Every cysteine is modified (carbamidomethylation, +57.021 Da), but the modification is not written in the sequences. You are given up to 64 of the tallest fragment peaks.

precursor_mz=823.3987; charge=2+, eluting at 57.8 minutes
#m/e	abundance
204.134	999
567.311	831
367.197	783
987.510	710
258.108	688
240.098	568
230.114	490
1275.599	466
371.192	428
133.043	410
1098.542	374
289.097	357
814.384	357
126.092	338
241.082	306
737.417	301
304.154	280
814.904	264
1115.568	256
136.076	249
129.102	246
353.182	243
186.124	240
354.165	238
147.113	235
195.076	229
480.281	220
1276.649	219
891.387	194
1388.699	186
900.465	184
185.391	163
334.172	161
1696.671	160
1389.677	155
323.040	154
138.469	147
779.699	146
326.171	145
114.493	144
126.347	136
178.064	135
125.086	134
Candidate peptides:
  QEICQSYK[Acetyl]SLYGK (secure, 99%)
Modified residues: acetylation on K8; Elemental formula: C72H112N18O24S; Theoretical neutral mass: 1644.7818 Da; Precursor mass error: +0.7 ppm; Matched intensity: 78%; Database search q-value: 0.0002; Protein match: Annexin (Anxa6, Q99JX6); Position in protein: 56-68; Species: Mus musculus; Precursor neutral mass: 1644.783 Da; Residues the ladder does not order: Q1-E2, S6-Y7
Peak assignments:
y2: 204.13
y5: 567.31
y3: 367.20
y8: 987.51
b2: 258.11
b2-H2O: 240.10
a2: 230.11
y10: 1275.60
b3: 371.19
immonium C(cam): 133.04
y9-NH3: 1098.54
int. CQ: 289.10
p-H2O²⁺: 814.38
immonium K(ac)-NH3: 126.09
b2-NH3: 241.08
y6: 737.42
y9: 1115.57
immonium Y: 136.08
y1-H2O: 129.10
b3-H2O: 353.18
y2-H2O: 186.12
b3-NH3: 354.17
y1: 147.11
y4: 480.28
y11: 1388.70
int. YK[Acetyl]: 334.17

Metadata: organism=Mus musculus. Recorded for this sample: strain: 3T3-L1; material: differentiating adipocyte cells; extract: acetyl-lysine peptide immunoaffinity enrichment. Protease used: trypsin. The spectra were recorded on Q Exactive HF.